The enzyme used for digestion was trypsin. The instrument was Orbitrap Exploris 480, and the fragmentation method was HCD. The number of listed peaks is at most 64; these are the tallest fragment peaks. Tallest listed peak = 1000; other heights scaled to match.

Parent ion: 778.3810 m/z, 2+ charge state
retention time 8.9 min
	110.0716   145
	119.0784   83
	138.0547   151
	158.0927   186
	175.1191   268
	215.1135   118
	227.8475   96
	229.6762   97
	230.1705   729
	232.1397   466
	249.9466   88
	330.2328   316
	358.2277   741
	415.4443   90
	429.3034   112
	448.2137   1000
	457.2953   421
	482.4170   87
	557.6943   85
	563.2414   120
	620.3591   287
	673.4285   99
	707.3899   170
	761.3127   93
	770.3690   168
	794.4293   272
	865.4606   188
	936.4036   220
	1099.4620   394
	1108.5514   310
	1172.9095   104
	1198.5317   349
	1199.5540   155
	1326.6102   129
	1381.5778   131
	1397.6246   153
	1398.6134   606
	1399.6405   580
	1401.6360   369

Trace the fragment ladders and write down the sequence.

The precursor at m/z 778.3810 with charge 2+ has a neutral mass of 1554.747 Da.

Reading from the C-terminal end, the y series starts at water plus a proton (19.018):
y1 175.1191: +156.1013 = R
y2 232.1397: +57.0206 = G
y4 448.2137: +216.0740 = maybe D + T, or E + S; order not shown
y5 563.2414: +115.0277 = D
y ion 936.4036: +373.1622 = residues not identified by this step
y ion 1099.4620: +163.0584 = Y
y ion 1198.5317: +99.0697 = V
From the last y ion up to MH+: 357.22 = Q with the terminal +229.16

b-ion ladder, read starting at the N-terminus, from a single proton (1.007):
b1 358.2277: +357.2204 = Q with the terminal +229.16
b2 457.2953: +99.0676 = V
b3 620.3591: +163.0638 = Y
b4 707.3899: +87.0308 = S
b5 794.4293: +87.0394 = S
b6 865.4606: +71.0313 = A
b8 1108.5514: +243.0908 = maybe D + Q, or E + N, or G + W; order not shown

Between the cleavages of b 865.4606 and y 563.2414, by the precursor mass: 128.06 = Q

Together the steps give (tmt)-QVYSSAQD[216.0740]GR, with each open stretch written as its mass.

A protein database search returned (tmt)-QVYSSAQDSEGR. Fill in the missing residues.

The gap of 216.0740 is SE, calculated 216.075.
The peptide's calculated mass is 1554.748 Da.

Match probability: 0.99
Identified fragments:
| m/z | ion |
|---|---|
| 158.0927 | y1-NH3 |
| 175.1191 | y1 |
| 215.1135 | y2-NH3 |
| 230.1705 | tag ion |
| 232.1397 | y2 |
| 330.2328 | a1 |
| 358.2277 | b1 |
| 429.3034 | a2 |
| 448.2137 | y4 |
| 457.2953 | b2 |
| 563.2414 | y5 |
| 620.3591 | b3 |
| 707.3899 | b4 |
| 794.4293 | b5 |
| 865.4606 | b6 |
| 936.4036 | y9 |
| 1099.4620 | y10 |
| 1108.5514 | b8 |
| 1198.5317 | y11 |